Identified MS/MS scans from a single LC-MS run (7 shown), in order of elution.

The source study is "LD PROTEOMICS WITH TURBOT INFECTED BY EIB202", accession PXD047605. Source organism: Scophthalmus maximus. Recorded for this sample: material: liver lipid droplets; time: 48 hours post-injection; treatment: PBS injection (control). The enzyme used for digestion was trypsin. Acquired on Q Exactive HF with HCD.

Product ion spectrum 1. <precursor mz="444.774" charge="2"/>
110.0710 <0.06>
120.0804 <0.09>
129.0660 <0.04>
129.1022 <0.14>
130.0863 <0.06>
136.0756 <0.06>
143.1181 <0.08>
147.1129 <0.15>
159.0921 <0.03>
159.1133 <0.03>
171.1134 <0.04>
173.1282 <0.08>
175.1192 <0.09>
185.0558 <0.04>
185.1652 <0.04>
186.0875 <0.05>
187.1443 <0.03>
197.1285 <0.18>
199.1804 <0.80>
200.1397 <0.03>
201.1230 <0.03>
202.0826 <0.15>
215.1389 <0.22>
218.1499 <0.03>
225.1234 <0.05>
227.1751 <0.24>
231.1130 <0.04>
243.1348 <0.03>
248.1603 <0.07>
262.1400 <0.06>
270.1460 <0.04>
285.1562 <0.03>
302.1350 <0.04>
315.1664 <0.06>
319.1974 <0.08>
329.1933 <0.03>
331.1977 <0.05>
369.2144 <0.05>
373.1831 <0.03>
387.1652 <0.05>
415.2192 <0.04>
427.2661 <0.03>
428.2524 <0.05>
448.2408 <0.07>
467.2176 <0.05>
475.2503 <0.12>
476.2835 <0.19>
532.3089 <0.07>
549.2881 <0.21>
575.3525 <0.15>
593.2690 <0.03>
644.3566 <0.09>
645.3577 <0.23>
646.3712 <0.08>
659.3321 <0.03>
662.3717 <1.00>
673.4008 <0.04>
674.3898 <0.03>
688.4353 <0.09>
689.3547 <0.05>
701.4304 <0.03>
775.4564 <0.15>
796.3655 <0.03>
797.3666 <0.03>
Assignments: 147.11 (y1+ +K) | 248.16 (y2+ +T) | 319.20 (y3+ +A) | 448.24 (y4+ +E) | 549.29 (y5+ +T) | 662.37 (y6+ +L) | 775.46 (y7+ +I) | 227.18 (b2+ +LI) | 129.10 (y1-H2O+) | 130.09 (y1-NH3+) | 644.36 (y6-H2O+) | 199.18 (a2+) | 187.14 (int. LT-CO) | 197.13 (int. LT-H2O) | 215.14 (int. LT) | 302.14 (int. TEA) | 415.22 (int. LTEA)
Peptide call: LILTEATK (99%)
Another precursor seems to contribute: SNLVTSLR, 2+, precursor 445.26. Ions: 175.12 (y1+) | 202.08 (b2+) | 315.17 (b3+) | 476.28 (y4+) | 575.35 (y5+) | 688.44 (y6+)

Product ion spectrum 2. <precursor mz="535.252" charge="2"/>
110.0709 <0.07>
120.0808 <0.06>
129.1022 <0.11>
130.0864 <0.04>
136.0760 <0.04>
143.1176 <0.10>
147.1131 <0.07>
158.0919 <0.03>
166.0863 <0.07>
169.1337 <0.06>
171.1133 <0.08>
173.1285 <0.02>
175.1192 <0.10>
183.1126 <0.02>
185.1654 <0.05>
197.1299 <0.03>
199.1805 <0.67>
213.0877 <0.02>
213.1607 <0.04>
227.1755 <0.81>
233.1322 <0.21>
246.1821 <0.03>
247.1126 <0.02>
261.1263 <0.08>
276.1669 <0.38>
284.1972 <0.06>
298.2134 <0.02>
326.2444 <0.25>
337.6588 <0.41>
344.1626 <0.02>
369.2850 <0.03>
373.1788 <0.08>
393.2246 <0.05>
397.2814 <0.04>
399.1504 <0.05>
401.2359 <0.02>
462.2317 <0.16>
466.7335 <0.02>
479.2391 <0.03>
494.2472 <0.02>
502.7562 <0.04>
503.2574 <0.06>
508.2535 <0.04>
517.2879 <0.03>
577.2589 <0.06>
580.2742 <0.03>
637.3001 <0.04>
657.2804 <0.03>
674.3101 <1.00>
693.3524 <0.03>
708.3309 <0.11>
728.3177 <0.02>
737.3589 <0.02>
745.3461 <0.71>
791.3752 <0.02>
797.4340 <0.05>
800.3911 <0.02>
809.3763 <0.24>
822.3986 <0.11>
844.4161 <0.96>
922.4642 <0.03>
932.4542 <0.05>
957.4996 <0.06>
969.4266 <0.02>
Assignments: 175.12 (y1+ +R) | 393.22 (y3+ +FA) | 508.25 (y4+ +D) | 637.30 (y5+ +E) | 708.33 (y6+ +A) | 809.38 (y7+ +T) | 922.46 (y8+ +L) | 261.13 (b2+ +M[+15.9949]L) | 158.09 (y1-NH3+) | 791.38 (y7-H2O+) | 197.13 (b2-CH4SO+) | 344.16 (b3-H2O+) | 233.13 (a2+) | 503.26 (p-CH4SO++) | 120.08 (immonium F)
Peptide call: M[+15.9949]LTAEDFAR (90%)
Another precursor seems to contribute: LLVAPDADTR, 2+, precursor 535.80. Ions: 227.18 (b2+) | 276.17 (y2+) | 326.24 (b3+) | 397.28 (b4+) | 462.23 (y4+) | 577.26 (y5+) | 674.31 (y6+) | 745.35 (y7+) | 844.42 (y8+) | 957.50 (y9+)

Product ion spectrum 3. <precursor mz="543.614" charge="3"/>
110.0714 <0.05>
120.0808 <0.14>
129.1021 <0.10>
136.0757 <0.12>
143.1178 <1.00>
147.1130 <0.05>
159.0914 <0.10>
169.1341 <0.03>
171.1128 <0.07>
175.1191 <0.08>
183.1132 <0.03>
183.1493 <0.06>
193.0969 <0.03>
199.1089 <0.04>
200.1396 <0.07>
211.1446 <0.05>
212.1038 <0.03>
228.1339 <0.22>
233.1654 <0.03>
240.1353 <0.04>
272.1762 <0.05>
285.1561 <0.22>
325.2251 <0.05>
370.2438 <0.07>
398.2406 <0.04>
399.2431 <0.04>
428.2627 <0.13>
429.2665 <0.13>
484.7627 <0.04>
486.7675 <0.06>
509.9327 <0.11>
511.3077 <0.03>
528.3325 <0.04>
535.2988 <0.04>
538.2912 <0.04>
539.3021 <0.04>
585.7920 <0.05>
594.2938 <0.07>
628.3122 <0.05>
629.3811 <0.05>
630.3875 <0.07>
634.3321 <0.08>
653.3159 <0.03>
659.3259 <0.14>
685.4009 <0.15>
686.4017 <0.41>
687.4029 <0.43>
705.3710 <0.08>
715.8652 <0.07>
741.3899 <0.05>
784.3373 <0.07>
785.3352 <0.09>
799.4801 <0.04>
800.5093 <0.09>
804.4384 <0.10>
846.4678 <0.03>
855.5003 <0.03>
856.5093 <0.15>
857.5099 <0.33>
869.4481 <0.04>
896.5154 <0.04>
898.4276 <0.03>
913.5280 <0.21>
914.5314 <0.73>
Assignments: 147.11 (y1+ +K) | 628.31 (y5+) | 741.39 (y6+ +L) | 869.45 (y7+ +Q) | 484.76 (y8++ +V) | 585.79 (y10++ +SD) | 659.33 (y11++ +F) | 715.87 (y12++ +L) | 509.93 (y13+++ +P) | 199.11 (b2+ +TP) | 129.10 (y1-H2O+) | 171.11 (a2+) | 110.07 (immonium H) | 120.08 (immonium F)
Peptide call: TPLFSDVQLHQSEK (90%)

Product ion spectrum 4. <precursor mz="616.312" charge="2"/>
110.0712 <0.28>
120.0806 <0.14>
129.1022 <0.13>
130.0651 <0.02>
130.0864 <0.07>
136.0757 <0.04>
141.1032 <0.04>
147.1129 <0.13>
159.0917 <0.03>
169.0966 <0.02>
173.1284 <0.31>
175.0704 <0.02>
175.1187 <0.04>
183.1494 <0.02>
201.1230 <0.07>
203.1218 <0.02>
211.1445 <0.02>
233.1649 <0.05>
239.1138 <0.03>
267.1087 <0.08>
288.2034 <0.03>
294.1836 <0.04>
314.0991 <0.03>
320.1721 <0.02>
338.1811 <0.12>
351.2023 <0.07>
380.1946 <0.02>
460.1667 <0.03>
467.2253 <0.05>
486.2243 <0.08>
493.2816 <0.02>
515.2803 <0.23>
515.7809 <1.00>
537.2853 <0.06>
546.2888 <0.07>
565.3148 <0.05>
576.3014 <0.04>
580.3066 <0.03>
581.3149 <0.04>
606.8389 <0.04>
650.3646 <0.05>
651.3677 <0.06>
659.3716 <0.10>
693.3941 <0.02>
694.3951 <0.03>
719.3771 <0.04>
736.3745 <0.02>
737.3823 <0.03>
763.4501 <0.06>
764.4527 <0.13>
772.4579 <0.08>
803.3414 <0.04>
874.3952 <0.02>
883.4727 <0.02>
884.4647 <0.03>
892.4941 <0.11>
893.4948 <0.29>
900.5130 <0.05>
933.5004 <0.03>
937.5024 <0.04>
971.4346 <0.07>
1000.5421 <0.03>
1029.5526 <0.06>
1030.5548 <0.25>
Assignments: 175.12 (y1+ +R) | 288.20 (y2+ +L) | 546.29 (y4+ +EE) | 659.37 (y5+ +I) | 772.46 (y6+ +L) | 900.51 (y7+ +Q) | 1029.55 (y8+ +E) | 515.28 (y8++) | 460.17 (b4+) | 883.47 (y7-NH3+) | 314.10 (b3-H2O+) | 175.07 (a2+)
Peptide call: DSEQLIEELR (90%)
Another precursor seems to contribute: TVHEILWGFK, 2+, precursor 615.33. Ions: 147.11 (y1+) | 201.12 (b2+) | 338.18 (b3+) | 351.20 (y3+) | 467.23 (b4+) | 537.29 (y4+) | 580.31 (b5+) | 650.36 (y5+) | 693.39 (b6+) | 763.45 (y6+) | 892.49 (y7+)

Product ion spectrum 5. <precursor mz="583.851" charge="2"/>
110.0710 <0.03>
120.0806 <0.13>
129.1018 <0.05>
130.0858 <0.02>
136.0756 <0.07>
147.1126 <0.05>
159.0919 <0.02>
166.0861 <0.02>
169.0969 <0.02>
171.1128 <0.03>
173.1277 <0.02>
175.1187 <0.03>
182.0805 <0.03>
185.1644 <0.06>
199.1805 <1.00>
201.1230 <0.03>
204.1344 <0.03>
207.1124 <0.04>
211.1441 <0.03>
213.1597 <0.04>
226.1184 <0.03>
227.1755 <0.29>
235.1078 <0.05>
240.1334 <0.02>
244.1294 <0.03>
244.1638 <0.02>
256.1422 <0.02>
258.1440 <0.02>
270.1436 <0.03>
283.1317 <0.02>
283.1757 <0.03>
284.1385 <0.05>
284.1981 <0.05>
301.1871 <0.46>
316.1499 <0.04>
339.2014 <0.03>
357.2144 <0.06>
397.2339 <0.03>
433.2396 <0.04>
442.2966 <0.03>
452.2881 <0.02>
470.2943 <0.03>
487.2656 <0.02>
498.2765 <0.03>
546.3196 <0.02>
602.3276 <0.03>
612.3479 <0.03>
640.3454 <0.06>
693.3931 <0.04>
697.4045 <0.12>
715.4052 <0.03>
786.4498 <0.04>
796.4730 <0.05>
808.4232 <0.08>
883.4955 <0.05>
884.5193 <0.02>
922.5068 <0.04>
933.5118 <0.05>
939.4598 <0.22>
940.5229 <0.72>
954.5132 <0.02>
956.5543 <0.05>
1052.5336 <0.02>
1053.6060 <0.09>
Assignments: 147.11 (y1+ +K) | 204.13 (y2+ +G) | 301.19 (y3+ +P) | 487.27 (y4+ +W) | 697.40 (y6+ +LP) | 796.47 (y7+ +V) | 883.50 (y8+ +S) | 940.52 (y9+ +G) | 1053.61 (y10+ +I) | 227.18 (b2+ +II) | 284.20 (b3+ +G) | 470.29 (b5+ +SV) | 129.10 (y1-H2O+) | 130.09 (y1-NH3+) | 283.18 (y3-H2O+) | 922.51 (y9-H2O+) | 452.29 (b5-H2O+) | 199.18 (a2+) | 171.11 (int. IG) | 185.16 (int. VL-CO) | 211.14 (int. LP) | 213.16 (int. VL) | 226.12 (int. GSV-H2O) | 240.13 (int. IGS-H2O) | 244.13 (int. GSV) | 256.14 (int. PW-CO) | 258.14 (int. IGS) | 284.14 (int. PW) | 357.21 (int. IGSV) | 159.09 (immonium W)
Peptide call: IIGSVLPWPGK (99%)

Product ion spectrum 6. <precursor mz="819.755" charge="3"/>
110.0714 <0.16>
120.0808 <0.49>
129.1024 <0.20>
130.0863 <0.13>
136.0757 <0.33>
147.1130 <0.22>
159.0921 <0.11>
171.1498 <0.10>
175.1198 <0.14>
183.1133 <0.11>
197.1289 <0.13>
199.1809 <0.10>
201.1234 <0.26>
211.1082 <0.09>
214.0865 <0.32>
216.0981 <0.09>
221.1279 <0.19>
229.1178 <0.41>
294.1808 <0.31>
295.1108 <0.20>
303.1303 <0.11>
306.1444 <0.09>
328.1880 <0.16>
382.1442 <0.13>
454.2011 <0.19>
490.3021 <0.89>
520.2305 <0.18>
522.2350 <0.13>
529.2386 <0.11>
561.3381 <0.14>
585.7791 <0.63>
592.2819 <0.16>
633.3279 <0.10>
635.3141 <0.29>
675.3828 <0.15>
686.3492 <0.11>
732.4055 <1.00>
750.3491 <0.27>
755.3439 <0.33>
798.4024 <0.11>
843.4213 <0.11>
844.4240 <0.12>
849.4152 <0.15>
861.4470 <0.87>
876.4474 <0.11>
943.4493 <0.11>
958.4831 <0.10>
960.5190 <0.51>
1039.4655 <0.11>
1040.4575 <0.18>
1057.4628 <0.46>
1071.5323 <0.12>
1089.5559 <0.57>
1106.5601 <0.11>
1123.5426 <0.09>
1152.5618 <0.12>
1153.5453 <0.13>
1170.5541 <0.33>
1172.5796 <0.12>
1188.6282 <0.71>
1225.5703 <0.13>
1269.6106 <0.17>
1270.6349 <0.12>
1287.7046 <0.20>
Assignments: 147.11 (y1+ +K) | 294.18 (y2+ +F) | 197.13 (y3++ +V) | 490.30 (y4+ +P) | 561.34 (y5+ +A) | 675.38 (y6+ +N) | 732.41 (y7+ +G) | 861.45 (y8+ +E) | 960.52 (y9+ +V) | 1089.56 (y10+ +E) | 1188.63 (y11+ +V) | 1287.70 (y12+ +V) | 295.11 (b2+ +FM[+15.9949]) | 382.14 (b3+ +S) | 592.28 (b5+ +PL) | 755.34 (b6+ +Y) | 1057.46 (b9+ +STN) | 1170.55 (b10+ +L) | 1269.61 (b11+ +V) | 129.10 (y1-H2O+) | 130.09 (y1-NH3+) | 844.42 (y8-NH3+) | 1039.47 (b9-H2O+) | 1106.56 (b10-CH4SO+) | 201.12 (int. VE-CO) | 211.11 (int. VE-H2O) | 216.10 (int. TN) | 229.12 (int. VE) | 303.13 (int. STN) | 328.19 (int. VVE) | 120.08 (immonium F) | 136.08 (immonium Y)
Peptide call: FM[+15.9949]SPLYSTNLVVEVEGNAPVFK (99%)

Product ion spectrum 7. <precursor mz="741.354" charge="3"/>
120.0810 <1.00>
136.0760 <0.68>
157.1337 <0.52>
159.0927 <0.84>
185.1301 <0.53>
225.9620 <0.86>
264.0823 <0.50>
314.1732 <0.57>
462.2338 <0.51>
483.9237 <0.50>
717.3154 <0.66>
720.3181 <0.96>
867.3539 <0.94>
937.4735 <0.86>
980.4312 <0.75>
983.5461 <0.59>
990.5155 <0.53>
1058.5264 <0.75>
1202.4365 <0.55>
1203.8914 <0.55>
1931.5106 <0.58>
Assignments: 462.23 (y4+) | 720.32 (y6+ +EE) | 867.35 (y7+ +M[+15.9949]) | 980.43 (y8+ +L) | 185.13 (b2+ +LA) | 314.17 (b3+ +E) | 157.13 (a2+) | 159.09 (immonium W)
Peptide call: LAELQELWMQLM[+15.9949]EEAESR (90%)